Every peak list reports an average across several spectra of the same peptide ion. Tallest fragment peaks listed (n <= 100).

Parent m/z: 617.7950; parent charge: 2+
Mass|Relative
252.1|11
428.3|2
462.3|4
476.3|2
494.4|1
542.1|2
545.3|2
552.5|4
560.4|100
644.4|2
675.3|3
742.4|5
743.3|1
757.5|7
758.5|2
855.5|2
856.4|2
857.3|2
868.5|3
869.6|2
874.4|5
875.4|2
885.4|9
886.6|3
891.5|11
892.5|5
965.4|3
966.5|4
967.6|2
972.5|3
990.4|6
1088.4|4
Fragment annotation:
| m/z | ion |
|---|---|
| 462.3 | y4 |
| 742.4 | y6 |
| 428.3 | y7++ |
| 560.4 | y9++ |
| 252.1 | b2 |
| 874.4 | b7 |
| 1088.4 | b9 |
| 644.4 | y6-H3PO4 |
| 757.5 | y7-H3PO4 |
| 885.4 | y8-H3PO4 |
| 966.5 | y8-NH3 |
| 476.3 | b4-NH3 |
| 675.3 | b6-H3PO4 |
| 856.4 | b7-H2O |
| 891.5 | b8-H3PO4 |
| 972.5 | b8-NH3 |
| 990.4 | b9-H3PO4 |
| 743.3 | y6 13C |
| 758.5 | y7-H3PO4 13C |
| 875.4 | b7 13C |
| 886.6 | y8-H3PO4 13C |
| 892.5 | b8-H3PO4 13C |
| 967.6 | y8-NH3 13C |
Proposed sequence: NHQLS(+79.97)LTDVK
Probability: 0.80
Also possible: NHQLSLT(+79.97)DVK (confidence 0.15)
Same sequence; the site is what is uncertain.

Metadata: Sample organism: Plasmodium falciparum. Tandem mass spectra were obtained by CID. The fragment scans are low resolution (about ±0.5 m/z).